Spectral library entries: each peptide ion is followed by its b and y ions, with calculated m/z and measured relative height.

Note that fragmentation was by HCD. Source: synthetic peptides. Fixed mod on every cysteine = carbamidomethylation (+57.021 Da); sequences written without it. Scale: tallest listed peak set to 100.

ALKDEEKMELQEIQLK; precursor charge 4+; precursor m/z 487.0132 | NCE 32
147.113 : 58 <y1+>,
185.128 : 40 <b2+>,
251.173 : 11 <y4++>,
260.197 : 67 <y2+>,
388.255 : 41 <y3+>,
428.250 : 11 <b4+>,
473.239 : 10 <b8++>,
501.340 : 82 <y4+>,
537.760 : 71 <b9++>,
557.293 : 20 <b5+>,
594.302 : 36 <b10++>,
630.382 : 100 <y5+>,
658.332 : 13 <b11++>,
686.336 : 24 <b6+>,
722.853 : 5 <b12++>,
758.441 : 10 <y6+>,
814.430 : 15 <b7+>,
945.471 : 6 <b8+>,
1074.514 : 7 <b9+>

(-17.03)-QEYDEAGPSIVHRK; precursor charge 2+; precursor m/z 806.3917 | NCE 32
147.113 : 4 <y1+>,
241.082 : 5 <b2+>,
303.214 : 29 <y2+>,
404.145 : 25 <b3+>,
418.759 : 21 <y7++>,
440.273 : 50 <y3+>,
447.269 : 37 <y8++>,
482.788 : 25 <y9++>,
519.172 : 64 <b4+>,
539.341 : 55 <y4+>,
547.309 : 27 <y10++>,
604.823 : 12 <y11++>,
648.215 : 27 <b5+>,
652.425 : 14 <y5+>,
686.354 : 10 <y12++>,
719.252 : 14 <b6+>,
733.339 : 5 <b13++>,
739.457 : 11 <y6+>,
776.273 : 8 <b7+>,
836.510 : 63 <y7+>,
893.532 : 100 <y8+>,
964.569 : 47 <y9+>,
1093.611 : 9 <y10+>,
1208.638 : 5 <y11+>,
1309.570 : 3 <b12+>

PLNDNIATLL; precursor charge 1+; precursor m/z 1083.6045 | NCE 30
211.144 : 19 <b2+>,
245.186 : 2 <y2+>,
325.187 : 50 <b3+>,
440.214 : 83 <b4+>,
554.257 : 96 <b5+>,
667.341 : 100 <b6+>,
738.378 : 33 <b7+>,
839.426 : 17 <b8+>,
952.510 : 8 <b9+>

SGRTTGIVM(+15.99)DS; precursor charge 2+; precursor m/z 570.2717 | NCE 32
106.050 : 4 <y1+>,
221.077 : 19 <y2+>,
301.162 : 3 <b3+>,
337.185 : 3 <b7++>,
368.112 : 32 <y3+>,
386.719 : 8 <b8++>,
402.210 : 2 <b4+>,
460.237 : 3 <b9++>,
467.181 : 8 <y4+>,
503.257 : 5 <b5+>,
560.279 : 16 <b6+>,
673.363 : 97 <b7+>,
772.431 : 100 <b8+>,
919.467 : 19 <b9+>

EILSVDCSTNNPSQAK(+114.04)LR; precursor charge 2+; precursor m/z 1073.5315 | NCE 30
175.119 : 15 <y1+>,
243.134 : 26 <b2+>,
288.203 : 13 <y2+>,
356.218 : 9 <b3+>,
443.250 : 7 <b4+>,
530.341 : 13 <y3+>,
601.378 : 23 <y4+>,
729.437 : 7 <y5+>,
802.876 : 5 <y13++>,
816.469 : 9 <y6+>,
895.926 : 10 <y15++>,
913.521 : 100 <y7+>,
952.468 : 8 <y16++>,
1027.564 : 29 <y8+>,
1141.607 : 28 <y9+>,
1233.542 : 7 <b11+>,
1242.655 : 23 <y10+>,
1329.687 : 24 <y11+>,
1489.718 : 19 <y12+>,
1604.745 : 35 <y13+>,
1703.813 : 6 <y14+>,
1790.845 : 9 <y15+>